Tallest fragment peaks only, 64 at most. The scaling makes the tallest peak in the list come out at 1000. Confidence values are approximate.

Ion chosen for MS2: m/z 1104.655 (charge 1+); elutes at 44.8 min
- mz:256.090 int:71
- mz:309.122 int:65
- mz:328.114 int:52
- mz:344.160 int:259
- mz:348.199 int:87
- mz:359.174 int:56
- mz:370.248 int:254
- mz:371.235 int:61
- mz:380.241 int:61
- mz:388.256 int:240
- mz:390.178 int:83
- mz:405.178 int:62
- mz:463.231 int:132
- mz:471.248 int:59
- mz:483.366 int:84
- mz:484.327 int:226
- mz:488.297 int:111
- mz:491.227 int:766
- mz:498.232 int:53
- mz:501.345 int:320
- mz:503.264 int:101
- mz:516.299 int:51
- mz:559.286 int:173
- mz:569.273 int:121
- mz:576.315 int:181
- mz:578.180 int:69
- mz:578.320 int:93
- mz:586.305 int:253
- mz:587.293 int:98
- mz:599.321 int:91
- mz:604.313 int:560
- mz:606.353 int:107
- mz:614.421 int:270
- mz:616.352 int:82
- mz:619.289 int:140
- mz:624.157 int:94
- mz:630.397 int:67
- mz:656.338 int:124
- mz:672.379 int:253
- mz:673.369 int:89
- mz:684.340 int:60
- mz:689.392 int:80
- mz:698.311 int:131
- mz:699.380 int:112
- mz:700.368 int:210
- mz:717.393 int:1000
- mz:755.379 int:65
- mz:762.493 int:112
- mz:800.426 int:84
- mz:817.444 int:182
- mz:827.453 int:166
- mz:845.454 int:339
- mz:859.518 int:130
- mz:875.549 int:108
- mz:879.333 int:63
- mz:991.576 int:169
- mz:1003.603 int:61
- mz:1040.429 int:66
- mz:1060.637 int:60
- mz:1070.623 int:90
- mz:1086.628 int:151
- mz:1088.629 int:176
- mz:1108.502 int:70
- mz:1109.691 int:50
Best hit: TQNFLIQKI
Reliability: very high, 99%
PTMs: none | Calculated monoisotopic mass: 1103.6339 Da | Share of listed intensity explained: 62% | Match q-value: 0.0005 | Order taken from the database: K8-I9
Ions assigned: 388.26 [y_3]; 501.35 [y_4]; 614.42 [y_5]; 875.55 [y_7]; 1003.60 [y_8]; 344.16 [b_3]; 491.23 [b_4]; 604.31 [b_5]; 717.39 [b_6]; 845.45 [b_7]; 370.25 [y_3-H2O]; 484.33 [y_4-NH3]; 586.31 [b_5-H2O]; 587.29 [b_5-NH3]; 699.38 [b_6-H2O]; 700.37 [b_6-NH3]; 827.45 [b_7-H2O]; 463.23 [a_4]; 576.32 [a_5]; 689.39 [a_6]; 1086.63 [prec-H2O]; 390.18 [internal-QNF]; 488.30 [internal-NFLI]; 503.26 [internal-QNFL]

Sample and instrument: The sample comes from Homo sapiens. Conditions of this sample: material: pancreatic islets; clinical group: non-diabetic donor; treatment: none (untreated); extract: HLA class I-bound peptides (W6/32 immunoprecipitation). Was there a digestion step? No, the peptides were measured without protease treatment. MS instrument: timsTOF SCP.